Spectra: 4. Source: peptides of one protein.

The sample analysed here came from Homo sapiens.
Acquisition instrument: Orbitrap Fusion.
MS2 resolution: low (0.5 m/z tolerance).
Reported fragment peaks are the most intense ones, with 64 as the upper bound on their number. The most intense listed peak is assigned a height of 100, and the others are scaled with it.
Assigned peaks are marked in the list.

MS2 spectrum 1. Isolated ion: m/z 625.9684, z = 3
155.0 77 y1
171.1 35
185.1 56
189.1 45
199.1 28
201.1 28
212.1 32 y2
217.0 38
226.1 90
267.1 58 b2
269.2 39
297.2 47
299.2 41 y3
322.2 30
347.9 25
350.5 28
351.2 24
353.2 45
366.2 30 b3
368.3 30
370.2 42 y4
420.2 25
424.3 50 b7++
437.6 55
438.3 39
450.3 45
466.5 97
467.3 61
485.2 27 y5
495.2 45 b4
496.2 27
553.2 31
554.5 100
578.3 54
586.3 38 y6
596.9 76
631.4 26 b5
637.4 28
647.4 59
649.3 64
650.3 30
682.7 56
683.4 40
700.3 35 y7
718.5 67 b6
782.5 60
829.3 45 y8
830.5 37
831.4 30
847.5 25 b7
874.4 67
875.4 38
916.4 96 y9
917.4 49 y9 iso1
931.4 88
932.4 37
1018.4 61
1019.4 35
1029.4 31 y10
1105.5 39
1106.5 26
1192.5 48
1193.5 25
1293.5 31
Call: HEVEK[Label:13C(6)15N(2)]SEISENTDASGK[Label:13C(6)15N(2)], probability 99%

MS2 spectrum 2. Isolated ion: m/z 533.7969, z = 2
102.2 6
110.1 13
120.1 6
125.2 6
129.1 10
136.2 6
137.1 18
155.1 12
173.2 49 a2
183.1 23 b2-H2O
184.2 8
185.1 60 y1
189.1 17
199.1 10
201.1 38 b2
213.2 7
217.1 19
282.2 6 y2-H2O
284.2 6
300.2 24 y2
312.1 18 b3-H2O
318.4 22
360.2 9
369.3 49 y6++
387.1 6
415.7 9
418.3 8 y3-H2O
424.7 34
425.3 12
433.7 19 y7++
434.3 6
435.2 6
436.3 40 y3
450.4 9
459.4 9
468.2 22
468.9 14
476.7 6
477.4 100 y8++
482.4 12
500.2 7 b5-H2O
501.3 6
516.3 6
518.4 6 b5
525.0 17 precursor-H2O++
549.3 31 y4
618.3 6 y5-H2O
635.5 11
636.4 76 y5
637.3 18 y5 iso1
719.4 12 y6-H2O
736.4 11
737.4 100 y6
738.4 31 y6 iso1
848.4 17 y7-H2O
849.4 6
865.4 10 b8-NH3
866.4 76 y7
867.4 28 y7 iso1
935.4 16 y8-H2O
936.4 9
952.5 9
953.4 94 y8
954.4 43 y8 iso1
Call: LSETSIK[Label:13C(6)15N(2)]DR[Label:13C(6)15N(4)], probability 99%

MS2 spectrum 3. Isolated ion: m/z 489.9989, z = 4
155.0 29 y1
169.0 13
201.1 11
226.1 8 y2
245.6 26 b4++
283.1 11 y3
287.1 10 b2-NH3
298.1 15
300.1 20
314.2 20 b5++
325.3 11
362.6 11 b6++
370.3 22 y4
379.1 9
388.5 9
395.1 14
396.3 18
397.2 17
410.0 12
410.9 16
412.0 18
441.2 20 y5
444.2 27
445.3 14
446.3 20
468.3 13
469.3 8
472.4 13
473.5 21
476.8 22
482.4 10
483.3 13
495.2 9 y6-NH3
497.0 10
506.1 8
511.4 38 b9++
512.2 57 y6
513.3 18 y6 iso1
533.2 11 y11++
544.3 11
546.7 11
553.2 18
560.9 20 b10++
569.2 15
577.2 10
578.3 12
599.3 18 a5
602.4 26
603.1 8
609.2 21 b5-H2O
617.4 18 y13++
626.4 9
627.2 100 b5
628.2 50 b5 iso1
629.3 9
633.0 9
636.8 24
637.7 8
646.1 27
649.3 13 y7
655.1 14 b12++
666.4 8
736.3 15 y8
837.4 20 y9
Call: HR[Label:13C(6)15N(4)]ADHPPAEVTSHAASGAK[Label:13C(6)15N(2)], probability 99%

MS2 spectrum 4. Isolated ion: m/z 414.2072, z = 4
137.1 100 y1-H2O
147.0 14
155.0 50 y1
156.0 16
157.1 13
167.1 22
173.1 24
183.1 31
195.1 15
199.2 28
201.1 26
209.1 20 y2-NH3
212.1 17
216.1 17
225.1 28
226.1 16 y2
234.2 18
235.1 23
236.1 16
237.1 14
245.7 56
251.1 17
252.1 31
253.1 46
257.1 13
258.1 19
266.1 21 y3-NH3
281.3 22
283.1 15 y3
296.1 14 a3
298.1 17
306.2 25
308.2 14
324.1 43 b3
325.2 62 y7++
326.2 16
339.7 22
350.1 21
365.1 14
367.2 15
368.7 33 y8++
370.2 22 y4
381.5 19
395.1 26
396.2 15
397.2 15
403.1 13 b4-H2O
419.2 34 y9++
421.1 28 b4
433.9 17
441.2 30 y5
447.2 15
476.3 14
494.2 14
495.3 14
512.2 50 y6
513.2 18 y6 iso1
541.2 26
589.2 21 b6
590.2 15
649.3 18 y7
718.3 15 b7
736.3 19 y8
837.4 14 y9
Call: ADHPPAEVTSHAASGAK[Label:13C(6)15N(2)], probability 99%

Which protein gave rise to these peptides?
LIM domain and actin-binding protein 1 (LIMA1, Q9UHB6).

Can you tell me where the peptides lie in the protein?
HRADHPPAEVTSHAASGAK (99-117), ADHPPAEVTSHAASGAK (101-117), HEVEKSEISENTDASGK (170-186), LSETSIKDR (262-270).

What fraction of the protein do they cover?
Sequence coverage: 45/759 residues, 6%.